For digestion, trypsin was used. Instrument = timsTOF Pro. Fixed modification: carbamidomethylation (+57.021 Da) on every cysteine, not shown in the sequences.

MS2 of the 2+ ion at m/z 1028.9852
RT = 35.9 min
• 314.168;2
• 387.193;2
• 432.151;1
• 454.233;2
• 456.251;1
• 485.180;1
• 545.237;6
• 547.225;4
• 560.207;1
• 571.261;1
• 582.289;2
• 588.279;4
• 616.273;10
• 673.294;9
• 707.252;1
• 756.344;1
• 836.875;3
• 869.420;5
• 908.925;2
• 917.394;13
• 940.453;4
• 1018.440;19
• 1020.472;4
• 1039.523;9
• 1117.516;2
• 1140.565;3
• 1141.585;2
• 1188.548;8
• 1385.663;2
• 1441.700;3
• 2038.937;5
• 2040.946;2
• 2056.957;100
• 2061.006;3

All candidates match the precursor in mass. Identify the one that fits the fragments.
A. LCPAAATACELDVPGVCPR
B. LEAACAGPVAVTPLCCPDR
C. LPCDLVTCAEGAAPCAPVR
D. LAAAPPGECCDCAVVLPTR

B
b and y ion matches: 1 for A, 17 for B, 0 for C and 0 for D.

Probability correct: 99%
Fragment assignments:
387.193 y3
547.225 y4
707.252 y5
917.394 y7
1018.440 y8
1117.516 y9
1188.548 y10
1441.700 y13
836.875 y15^2
314.168 b3
545.237 b5
616.273 b6
673.294 b7
869.420 b9
940.453 b10
1039.523 b11
1140.565 b12
588.279 a6
1020.472 parent-17^2
2056.957 parent
432.151 internal-EAAC